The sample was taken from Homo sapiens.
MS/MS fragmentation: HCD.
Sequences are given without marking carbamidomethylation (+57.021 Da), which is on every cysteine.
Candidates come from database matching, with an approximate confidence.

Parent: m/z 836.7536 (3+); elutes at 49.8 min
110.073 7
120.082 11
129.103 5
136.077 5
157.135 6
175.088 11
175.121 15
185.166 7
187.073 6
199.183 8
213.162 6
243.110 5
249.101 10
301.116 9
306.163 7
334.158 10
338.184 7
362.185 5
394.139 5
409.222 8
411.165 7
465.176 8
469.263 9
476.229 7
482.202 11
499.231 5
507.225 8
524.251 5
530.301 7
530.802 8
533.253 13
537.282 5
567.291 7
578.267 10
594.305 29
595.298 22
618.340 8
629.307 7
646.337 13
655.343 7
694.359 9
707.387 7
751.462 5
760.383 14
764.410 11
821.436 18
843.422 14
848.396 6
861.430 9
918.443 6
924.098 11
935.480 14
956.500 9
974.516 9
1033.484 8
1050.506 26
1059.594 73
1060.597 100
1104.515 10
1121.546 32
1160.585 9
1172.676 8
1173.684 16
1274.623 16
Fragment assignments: 1121.55 y11; 594.31 y5; 1050.51 y10; 821.44 y8; 1274.62 b12; 175.12 y1; 843.42 b8-H2O; 935.48 y9; 760.38 b7; 646.34 b6; 533.25 b5; 764.41 y7; 249.10 b2; 1104.52 y11-NH3; 861.43 b8; 974.52 b9; 956.50 b9-H2O; 694.36 b13++; 301.12 GEN internal; 1160.59 b11; 409.22 y3; 1033.48 y10-NH3; 618.34 a6; 110.07 Imm-H; 338.18 y2; 707.39 y6; 629.31 b6-NH3; 476.23 b4; 187.07 GE internal; 918.44 y9-NH3; 362.19 b3; 136.08 Imm-Y; 537.28 y4
Suggested sequence: (pyro)-QHLNGINTLGENIADNGGLGQAYR 0.99
PTMs: cyclisation to pyroglutamate on the N-terminus
Formula: C106H166N34O37
Backbone bonds with an ion: 21 of 23
From protein: Neprilysin (MME, P08473)
Protein's organism: Homo sapiens